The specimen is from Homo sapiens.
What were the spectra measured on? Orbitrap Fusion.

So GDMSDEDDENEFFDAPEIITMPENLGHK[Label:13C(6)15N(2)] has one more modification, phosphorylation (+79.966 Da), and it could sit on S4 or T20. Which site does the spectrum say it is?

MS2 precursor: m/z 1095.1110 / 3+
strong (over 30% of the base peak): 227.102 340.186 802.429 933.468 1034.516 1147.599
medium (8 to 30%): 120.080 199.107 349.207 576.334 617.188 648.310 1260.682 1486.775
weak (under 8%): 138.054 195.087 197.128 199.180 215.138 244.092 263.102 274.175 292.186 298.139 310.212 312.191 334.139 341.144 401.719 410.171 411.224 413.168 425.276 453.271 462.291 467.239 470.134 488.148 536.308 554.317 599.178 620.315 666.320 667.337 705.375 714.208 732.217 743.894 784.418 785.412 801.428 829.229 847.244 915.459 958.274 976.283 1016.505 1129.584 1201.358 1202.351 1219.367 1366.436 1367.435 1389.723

S4 bears the modification, and the peptide is GDMS[Phospho]DEDDENEFFDAPEIITMPENLGHK[Label:13C(6)15N(2)]. The fragment evidence, y(9) at 1034.516, y(10) at 1147.599 and y(13) at 1486.775, agrees with S4 but not with T20.

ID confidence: 0.99
Ions assigned:
  802.429 y(7)
  1034.516 y(9)
  227.102 internal PE
  1147.599 y(10)
  340.186 internal PEI
  933.468 y(8)
  120.080 imm(F)
  1486.775 y(13)
  199.107 internal PE-CO
  349.207 y(3)
  576.334 y(5)
  617.188 b(6)-H3PO4
  1260.682 y(11)
  648.310 internal PENLGH
  784.418 y(7)-H2O
  743.894 y(13)++
  410.171 internal FFD
  453.271 internal PEII
  401.719 y(7)++
  292.186 y(2)
  462.291 y(4)
  298.139 internal APE
  1219.367 b(11)-H3PO4
  732.217 b(7)-H3PO4
  263.102 internal FD
  976.283 b(9)-H3PO4
  488.148 b(5)-H3PO4
  785.412 y(7)-H2O isotope
  1016.505 y(9)-H2O
  847.244 b(8)-H3PO4
  554.317 internal PEIIT
  244.092 internal EN
  413.168 internal DAPE
  705.375 y(6)
  341.144 internal PEN
  1389.723 y(12)
  274.175 y(2)-H2O
  915.459 y(8)-H2O
  215.138 internal IT
  411.224 internal APEI
  467.239 y(8)++
  334.139 internal FDA
  1129.584 y(10)-H2O
  197.128 internal IT-H2O
  1367.435 b(12)-H3PO4 isotope
  1366.436 b(12)-H3PO4
  195.087 internal GH